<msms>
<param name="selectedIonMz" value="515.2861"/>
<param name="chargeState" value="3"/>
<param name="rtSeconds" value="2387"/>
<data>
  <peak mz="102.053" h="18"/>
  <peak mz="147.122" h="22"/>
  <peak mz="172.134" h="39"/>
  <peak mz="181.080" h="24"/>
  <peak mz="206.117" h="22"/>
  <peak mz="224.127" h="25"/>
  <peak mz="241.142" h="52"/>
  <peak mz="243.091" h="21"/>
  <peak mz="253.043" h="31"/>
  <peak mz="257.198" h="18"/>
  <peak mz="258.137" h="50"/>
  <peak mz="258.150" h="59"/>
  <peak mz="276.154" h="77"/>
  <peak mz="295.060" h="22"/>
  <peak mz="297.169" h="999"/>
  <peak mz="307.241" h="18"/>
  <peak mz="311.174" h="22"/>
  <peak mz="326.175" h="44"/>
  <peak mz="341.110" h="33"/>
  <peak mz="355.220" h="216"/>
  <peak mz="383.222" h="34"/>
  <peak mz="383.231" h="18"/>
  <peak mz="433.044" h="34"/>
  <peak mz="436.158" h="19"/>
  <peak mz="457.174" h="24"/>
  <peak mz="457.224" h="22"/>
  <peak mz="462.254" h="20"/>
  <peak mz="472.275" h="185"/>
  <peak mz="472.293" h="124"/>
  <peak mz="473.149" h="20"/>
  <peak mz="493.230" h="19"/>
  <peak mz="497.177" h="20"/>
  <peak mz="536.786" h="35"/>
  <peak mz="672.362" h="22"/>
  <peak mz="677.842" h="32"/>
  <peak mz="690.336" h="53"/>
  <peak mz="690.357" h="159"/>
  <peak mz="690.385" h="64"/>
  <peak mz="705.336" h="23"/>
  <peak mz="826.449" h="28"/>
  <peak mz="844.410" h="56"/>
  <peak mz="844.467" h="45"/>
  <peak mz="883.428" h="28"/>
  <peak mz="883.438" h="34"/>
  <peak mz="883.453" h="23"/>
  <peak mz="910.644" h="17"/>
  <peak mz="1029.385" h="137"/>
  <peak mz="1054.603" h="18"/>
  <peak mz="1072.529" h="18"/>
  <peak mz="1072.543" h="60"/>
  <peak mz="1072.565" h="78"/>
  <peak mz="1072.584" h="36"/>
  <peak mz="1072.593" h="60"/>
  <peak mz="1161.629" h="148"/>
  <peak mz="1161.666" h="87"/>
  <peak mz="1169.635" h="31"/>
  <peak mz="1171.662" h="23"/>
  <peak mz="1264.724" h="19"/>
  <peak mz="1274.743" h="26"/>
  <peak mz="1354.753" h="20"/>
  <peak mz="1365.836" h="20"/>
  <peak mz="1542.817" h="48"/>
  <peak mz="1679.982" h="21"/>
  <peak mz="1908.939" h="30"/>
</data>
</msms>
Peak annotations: b4 472.275, b12-H2O 2+ 690.357, y2 276.154, b9 1072.543, b2 258.150, b9 2+ 536.786, b7-NH3 826.449, b10 1171.662, imm. E 102.053
Possible sequences:
1. KETIEIETQVPEK (65%)
2. VPAQKLQQHTHEK (10%)
3. something unlisted (25%)
The evidence is split between these peptides.

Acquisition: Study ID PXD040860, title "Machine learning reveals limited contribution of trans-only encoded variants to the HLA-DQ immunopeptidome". The sample was sourced from Homo sapiens. Sample details: run type: fraction series; strain: IHW09063; material: HLA-homozygous B lymphoblastoid cells; medium: RPMI with 15% fetal bovine serum and sodium pyruvate; extract: HLA-DQ-bound peptides (SPVL3 antibody affinity eluate); fraction: RP-HPLC fraction 21. Sample preparation did not include digestion with a protease. Measurements were performed with TripleTOF 5600 as the instrument.